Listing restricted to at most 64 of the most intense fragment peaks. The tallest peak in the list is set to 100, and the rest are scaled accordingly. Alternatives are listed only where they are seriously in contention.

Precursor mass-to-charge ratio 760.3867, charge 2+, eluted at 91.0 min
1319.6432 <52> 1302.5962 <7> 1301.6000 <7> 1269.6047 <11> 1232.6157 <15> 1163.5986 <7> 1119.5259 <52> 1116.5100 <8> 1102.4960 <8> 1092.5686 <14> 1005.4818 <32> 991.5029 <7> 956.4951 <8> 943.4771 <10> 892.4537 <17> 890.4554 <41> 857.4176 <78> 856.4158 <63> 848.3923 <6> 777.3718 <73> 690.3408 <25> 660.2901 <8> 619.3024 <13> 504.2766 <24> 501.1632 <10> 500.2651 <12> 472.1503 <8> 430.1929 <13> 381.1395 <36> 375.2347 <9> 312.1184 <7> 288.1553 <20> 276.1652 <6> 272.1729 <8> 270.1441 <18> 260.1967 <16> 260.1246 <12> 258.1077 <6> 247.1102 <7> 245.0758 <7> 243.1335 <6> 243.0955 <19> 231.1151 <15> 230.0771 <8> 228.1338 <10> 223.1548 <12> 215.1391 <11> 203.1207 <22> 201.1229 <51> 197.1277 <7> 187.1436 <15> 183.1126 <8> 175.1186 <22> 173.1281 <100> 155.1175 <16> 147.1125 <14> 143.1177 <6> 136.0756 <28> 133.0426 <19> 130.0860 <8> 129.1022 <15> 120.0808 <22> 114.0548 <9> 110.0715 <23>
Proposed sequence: TVSLNN[Deamidated]LSADEVTR
ID confidence: 98%
Molecular formula: C62H106N18O26; Calculated mass: 1518.7526 Da; Mass error: +4.1 ppm; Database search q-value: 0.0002; Protein: NADH dehydrogenase [ubiquinone] 1 alpha subcomplex subunit 2 (Ndufa2, Q9CQ75); Position in protein: 76-89; Residues the ladder does not order: T1-V2
Peak annotations: a2 (173.1281); y1 (175.1186); b2-H2O (183.1126); b2 (201.1229); int. LN (228.1338); int. NN[Deamidated] (230.0771); int. DE (245.0758); b3-H2O (270.1441); y2 (276.1652); b3 (288.1553); y3 (375.2347); int. SLNN[Deamidated] (430.1929); y4 (504.2766); y5 (619.3024); y6 (690.3408); y7 (777.3718); y8 (890.4554); y9 (1005.4818); y10-NH3 (1102.4960); y10 (1119.5259); y11 (1232.6157); y12 (1319.6432)

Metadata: Species sampled: Mus musculus. Digestion: trypsin. Instrument = Q Exactive Plus; fragmentation = HCD.